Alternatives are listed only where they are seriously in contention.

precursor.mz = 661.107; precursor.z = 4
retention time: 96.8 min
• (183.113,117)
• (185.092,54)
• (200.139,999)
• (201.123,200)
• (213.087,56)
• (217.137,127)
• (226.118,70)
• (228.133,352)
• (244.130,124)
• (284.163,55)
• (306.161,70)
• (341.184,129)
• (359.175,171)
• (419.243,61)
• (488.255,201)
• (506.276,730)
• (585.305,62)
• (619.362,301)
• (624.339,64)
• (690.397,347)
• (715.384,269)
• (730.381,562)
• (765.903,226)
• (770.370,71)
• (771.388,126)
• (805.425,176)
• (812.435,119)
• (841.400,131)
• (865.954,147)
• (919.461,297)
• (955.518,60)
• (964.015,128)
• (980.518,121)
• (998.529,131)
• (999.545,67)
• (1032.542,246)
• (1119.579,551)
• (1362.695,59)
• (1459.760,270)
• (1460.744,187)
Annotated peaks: y2 +MR at 306.161; y3 +L at 419.243; y4 +S at 506.276; y5 +I at 619.362; y6 +A at 690.397; y7 +D at 805.425; y8 +N at 919.461; y9 +L at 1032.542; y10 +S at 1119.579; y11++ +K at 624.339; y12 +D at 1362.695; y13 +P at 1459.760; y13++ at 730.381; y14++ +A at 765.903; y16++ +SI at 865.954; y18++ +PV at 964.015; b2 +NI at 228.133; b3 +M at 359.175; b6 +LKD at 715.384; b7 +P at 812.435; b9 +VS at 998.529; y18-NH3++ at 955.518; b9-H2O at 980.518; a2 at 200.139; internal SI-H2O at 183.113; internal DP-CO at 185.092; internal SI at 201.123; internal DP at 213.087; internal KD at 244.130; internal KDP at 341.184; internal MLKD at 488.255
Proposed peptides: {"NIMLKDPVSIAPDKSLNDAISLMR": "99%"}
Modifications: none | Molecular formula: C114H197N31O36S2 | Theoretical neutral mass: 2640.3979 Da | Explained intensity: 89% | Bond coverage: 19 of 23 | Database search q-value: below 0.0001 | Neutral mass: 2640.399 Da | Residues whose order the peaks leave open: N1-I2, L4-D6, M23-R24

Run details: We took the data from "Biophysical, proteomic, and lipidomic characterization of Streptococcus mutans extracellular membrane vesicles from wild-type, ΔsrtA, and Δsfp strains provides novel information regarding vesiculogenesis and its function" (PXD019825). This one is from Streptococcus mutans serotype C. Experimental condition: material: cytoplasmic membrane; medium: Terleckyj defined medium; genotype: sfp deletion. The protease used was trypsin. The experiment used Q Exactive HF as its mass spectrometer.